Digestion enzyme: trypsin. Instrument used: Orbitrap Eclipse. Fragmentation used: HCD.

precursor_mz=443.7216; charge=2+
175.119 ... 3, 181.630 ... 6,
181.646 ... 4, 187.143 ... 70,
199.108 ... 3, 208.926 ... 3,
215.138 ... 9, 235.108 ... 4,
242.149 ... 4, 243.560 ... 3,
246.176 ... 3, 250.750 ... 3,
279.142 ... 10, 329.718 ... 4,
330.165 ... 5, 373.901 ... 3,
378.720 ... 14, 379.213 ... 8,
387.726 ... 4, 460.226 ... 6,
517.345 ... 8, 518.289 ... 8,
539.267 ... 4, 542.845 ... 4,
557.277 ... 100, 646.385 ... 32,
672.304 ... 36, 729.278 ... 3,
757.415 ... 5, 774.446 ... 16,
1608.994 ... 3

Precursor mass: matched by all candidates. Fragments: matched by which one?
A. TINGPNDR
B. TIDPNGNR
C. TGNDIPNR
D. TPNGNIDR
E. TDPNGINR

B
Matches (b and y ions) = 3 for A, 7 for B, 1 for C, 2 for D and 1 for E.

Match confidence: 0.95
Peak annotations: y1 175.12; a2 187.14; b2 215.14; y5++ 279.14; b3 330.17; y4 460.23; y5 557.28; y6 672.30